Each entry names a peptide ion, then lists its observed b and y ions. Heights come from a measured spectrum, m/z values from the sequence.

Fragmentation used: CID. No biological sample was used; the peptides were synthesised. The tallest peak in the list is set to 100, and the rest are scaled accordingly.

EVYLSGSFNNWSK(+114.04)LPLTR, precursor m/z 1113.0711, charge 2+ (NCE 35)
389.251	1	y3
392.182	2	b3
486.303	100	y4
505.266	2	b4
592.298	2	b5
599.388	39	y5
649.319	1	b6
671.865	1	y10²⁺
736.351	2	b7
817.426	5	y13²⁺
841.525	16	y6
860.942	6	y14²⁺
883.420	2	b8
917.484	7	y15²⁺
928.557	39	y7
997.463	3	b9
999.016	8	y16²⁺
1048.550	3	y17²⁺
1114.637	2	y8
1228.680	14	y9
1297.585	7	b11
1342.723	20	y10
1384.617	3	b12
1489.791	11	y11
1576.823	7	y12
1626.755	8	b13
1633.844	15	y13
1720.877	13	y14
1739.839	27	b14
1833.961	1	y15
1949.976	1	b16

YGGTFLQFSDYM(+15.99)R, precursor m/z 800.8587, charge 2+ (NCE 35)
278.114	1	b3
322.154	4	y2
379.161	4	b4
481.705	6	y7²⁺
485.218	20	y3
526.230	6	b5
538.247	1	y8²⁺
600.245	25	y4
611.782	9	y9²⁺
639.314	13	b6
662.306	2	y10²⁺
687.277	68	y5
690.816	8	y11²⁺
719.327	4	y12²⁺
767.372	21	b7
834.345	100	y6
914.441	15	b8
962.404	82	y7
1001.473	6	b9
1075.488	59	y8
1116.500	15	b10
1222.556	24	y9
1279.563	2	b11
1323.604	2	y10
1380.625	1	y11
1426.598	4	b12

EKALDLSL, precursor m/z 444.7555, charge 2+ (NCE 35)
132.102	24	y1
219.134	100	y2
258.145	9	b2
279.150	3	b5²⁺
329.182	2	b3
332.218	39	y3
335.692	1	b6²⁺
379.208	27	b7²⁺
380.234	10	y7²⁺
447.245	3	y4
557.293	9	b5
560.329	5	y5
631.366	19	y6
670.377	18	b6
757.409	39	b7
759.461	1	y7